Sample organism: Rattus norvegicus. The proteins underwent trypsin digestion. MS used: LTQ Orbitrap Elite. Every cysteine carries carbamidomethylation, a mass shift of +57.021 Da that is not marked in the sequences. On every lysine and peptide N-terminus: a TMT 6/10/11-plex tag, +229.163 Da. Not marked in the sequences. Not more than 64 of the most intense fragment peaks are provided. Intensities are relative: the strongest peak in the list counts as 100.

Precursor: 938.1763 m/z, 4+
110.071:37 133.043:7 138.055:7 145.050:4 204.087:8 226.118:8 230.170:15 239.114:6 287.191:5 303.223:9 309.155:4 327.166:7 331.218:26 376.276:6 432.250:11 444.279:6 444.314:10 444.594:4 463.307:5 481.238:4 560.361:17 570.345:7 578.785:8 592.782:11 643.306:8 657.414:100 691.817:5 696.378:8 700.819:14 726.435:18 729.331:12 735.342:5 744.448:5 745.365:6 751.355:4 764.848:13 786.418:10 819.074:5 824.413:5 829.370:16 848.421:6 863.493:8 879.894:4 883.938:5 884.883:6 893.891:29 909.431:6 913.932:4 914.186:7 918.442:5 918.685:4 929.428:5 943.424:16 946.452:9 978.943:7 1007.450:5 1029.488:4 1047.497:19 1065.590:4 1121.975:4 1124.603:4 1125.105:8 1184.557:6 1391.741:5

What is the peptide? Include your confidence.
TPAASECTHTDGAEEVAGSCPQTTTHS[Phospho]PPSK
P(correct): 99%

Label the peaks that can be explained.
376.276: y1 +K
463.307: y2 +S
560.361: y3 +P
657.414: y4 +P
824.413: y5 +S[Phospho]
481.238: y6 2+ +H
745.365: y11 2+
331.218: b1 +T
570.345: b4 +PAA
786.418: b6 +SE
946.452: b7 +C
1047.497: b8 +T
1184.557: b9 +H
592.782: b9 2+
643.306: b10 2+ +T
700.819: b11 2+ +D
729.331: b12 2+ +G
764.848: b13 2+ +A
829.370: b14 2+ +E
893.891: b15 2+ +E
943.424: b16 2+ +V
978.943: b17 2+ +A
1007.450: b18 2+ +G
726.435: y5-H3PO4
863.493: y6-H3PO4
432.250: y6-H3PO4 2+
1065.590: y8-H3PO4
1391.741: y11-H3PO4
696.378: y11-H3PO4 2+
848.421: y14-H3PO4 2+
883.938: y15-H3PO4 2+
1029.488: b8-H2O
691.817: b11-H2O 2+
884.883: b15-H2O 2+
1121.975: b20-H2O 2+
303.223: a1
226.118: internal-PQ
239.114: internal-TH
309.155: internal-PQT-H2O
327.166: internal-PQT
110.071: imm. H
133.043: imm. C(cam)
230.170: cleaved tag